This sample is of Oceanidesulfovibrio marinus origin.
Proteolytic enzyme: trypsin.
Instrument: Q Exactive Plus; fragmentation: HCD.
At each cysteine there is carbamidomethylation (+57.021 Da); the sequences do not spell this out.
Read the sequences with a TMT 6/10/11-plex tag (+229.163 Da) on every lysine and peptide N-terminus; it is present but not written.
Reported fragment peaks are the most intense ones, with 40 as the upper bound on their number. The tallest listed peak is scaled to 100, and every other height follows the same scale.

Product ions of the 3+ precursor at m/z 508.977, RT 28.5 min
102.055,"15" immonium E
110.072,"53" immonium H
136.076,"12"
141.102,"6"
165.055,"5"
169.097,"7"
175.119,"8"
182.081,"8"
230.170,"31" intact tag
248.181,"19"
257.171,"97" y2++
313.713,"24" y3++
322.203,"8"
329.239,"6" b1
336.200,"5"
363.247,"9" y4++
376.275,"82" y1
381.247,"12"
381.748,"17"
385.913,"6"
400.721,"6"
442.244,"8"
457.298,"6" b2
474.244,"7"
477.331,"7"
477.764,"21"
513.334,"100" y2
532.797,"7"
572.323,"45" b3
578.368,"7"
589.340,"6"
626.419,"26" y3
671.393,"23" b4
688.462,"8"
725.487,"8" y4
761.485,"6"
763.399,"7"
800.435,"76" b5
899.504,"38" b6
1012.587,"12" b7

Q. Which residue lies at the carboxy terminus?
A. K, that is, lysine.

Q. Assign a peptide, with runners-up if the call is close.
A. VQDVEVIHK
Estimated confidence: 0.99

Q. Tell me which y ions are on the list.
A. y1, y2, y3 and y4.